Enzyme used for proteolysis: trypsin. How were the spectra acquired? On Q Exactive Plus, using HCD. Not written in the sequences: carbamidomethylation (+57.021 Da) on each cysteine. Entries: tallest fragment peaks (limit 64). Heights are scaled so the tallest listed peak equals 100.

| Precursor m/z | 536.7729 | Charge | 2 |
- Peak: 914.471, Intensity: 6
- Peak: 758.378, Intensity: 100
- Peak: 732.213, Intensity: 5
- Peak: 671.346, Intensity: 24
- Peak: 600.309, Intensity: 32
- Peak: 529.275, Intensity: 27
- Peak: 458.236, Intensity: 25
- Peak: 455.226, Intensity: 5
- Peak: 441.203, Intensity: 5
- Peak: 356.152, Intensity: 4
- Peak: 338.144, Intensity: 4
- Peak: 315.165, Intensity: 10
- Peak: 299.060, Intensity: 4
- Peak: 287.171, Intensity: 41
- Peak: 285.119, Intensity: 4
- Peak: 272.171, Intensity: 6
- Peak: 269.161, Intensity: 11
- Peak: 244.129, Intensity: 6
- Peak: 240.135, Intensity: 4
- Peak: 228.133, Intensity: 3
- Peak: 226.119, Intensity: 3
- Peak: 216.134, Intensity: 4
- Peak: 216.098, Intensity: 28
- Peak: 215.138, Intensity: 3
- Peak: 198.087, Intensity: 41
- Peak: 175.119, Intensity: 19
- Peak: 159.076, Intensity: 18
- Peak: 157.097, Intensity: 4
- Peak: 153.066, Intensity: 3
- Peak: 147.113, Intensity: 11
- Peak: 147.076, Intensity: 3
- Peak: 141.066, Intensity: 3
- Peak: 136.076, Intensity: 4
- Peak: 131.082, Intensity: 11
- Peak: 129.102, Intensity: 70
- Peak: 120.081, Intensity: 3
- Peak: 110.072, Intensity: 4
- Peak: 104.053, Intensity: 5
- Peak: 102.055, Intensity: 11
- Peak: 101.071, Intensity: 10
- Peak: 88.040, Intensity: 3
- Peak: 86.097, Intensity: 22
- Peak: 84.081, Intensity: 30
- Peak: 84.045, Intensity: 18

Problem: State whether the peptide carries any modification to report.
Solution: No.

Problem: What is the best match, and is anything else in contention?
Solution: ASGVSAAAPGER, probability 99%

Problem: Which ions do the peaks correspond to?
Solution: y1+ 175.119 | y4+ 458.236 | y5+ 529.275 | y6+ 600.309 | y7+ 671.346 | y8+ 758.378 | y10+ 914.471 | b2+ 159.076 | b3+ 216.098 | b4+ 315.165 | b2-H2O+ 141.066 | b3-H2O+ 198.087 | b6-H2O+ 455.226 | a2+ 131.082 | a4+ 287.171 | internal GV-CO 129.102 | internal GV 157.097 | internal APG 226.119 | internal AAP 240.135 | internal SGV 244.129 | imm. E-H2O 84.045 | imm. E 102.055

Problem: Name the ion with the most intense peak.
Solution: m/z 758.378 represents y8+, namely the last 8 residues (SAAAPGER), charge 1+.